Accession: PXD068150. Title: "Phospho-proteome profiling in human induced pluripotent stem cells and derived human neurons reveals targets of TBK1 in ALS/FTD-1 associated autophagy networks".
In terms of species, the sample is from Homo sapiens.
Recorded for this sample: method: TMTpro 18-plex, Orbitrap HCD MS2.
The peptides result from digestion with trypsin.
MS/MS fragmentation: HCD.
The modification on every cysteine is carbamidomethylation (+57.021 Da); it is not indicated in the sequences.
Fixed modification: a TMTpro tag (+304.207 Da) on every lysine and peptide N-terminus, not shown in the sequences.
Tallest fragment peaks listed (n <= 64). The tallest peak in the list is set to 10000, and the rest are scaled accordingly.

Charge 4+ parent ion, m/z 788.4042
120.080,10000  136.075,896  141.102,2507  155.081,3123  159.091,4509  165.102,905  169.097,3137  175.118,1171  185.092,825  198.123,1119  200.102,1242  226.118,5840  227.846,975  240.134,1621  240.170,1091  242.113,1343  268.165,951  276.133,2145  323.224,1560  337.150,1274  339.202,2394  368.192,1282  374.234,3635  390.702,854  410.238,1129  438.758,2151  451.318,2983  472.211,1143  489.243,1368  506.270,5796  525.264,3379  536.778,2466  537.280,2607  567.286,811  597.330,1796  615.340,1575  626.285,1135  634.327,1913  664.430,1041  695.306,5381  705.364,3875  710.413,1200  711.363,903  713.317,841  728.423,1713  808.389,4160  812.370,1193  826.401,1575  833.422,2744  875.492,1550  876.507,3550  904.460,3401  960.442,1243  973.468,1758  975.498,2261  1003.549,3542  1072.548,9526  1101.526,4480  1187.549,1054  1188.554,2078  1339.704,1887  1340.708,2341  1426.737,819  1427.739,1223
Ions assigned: 120.080 -> Imm-F, 141.102 -> int. PA-CO, 155.081 -> int. PG, 169.097 -> int. PA, 175.118 -> y1, 185.092 -> int. SP, 198.123 -> int. QP-CO, 200.102 -> int. AQ, 226.118 -> int. QP, 240.134 -> int. PAA, 242.113 -> int. PGS, 268.165 -> int. PGL, 276.133 -> int. FQ, 339.202 -> int. PQL, 368.192 -> int. PAAQ, 410.238 -> int. PQLA, 472.211 -> b1, 489.243 -> y4-NH3, 506.270 -> y4, 525.264 -> int. PQLAD, 536.778 -> y10²⁺, 537.280 -> y10²⁺ iso1, 567.286 -> int. PAAQAQ, 615.340 -> b4-H3PO4, 626.285 -> b3, 634.327 -> y5, 695.306 -> b4-H2O, 705.364 -> y6, 713.317 -> b4, 728.423 -> b5-H3PO4, 808.389 -> b5-H2O, 826.401 -> b5, 833.422 -> y7, 875.492 -> b6-H3PO4, 904.460 -> y8, 973.468 -> b6, 975.498 -> y9, 1003.549 -> b7-H3PO4, 1072.548 -> y10, 1101.526 -> b7, 1339.704 -> y13, 1340.708 -> y13 iso1, 1426.737 -> y14, 1427.739 -> y14 iso1
Best hit: S(+79.97)PGSIFQPQLADVSPGLPAAQAQPSFR
Certainty: 0.99
Chemical formula: C132[13C]7H218N35[15N]2O44P
Calculated mass: 3149.5872 Da
Precursor mass error: +0.2 ppm
Share of listed intensity explained: 77%
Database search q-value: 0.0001
Stretches of unproven order: P2-G3, P8-V13, P15-L17, P24-F26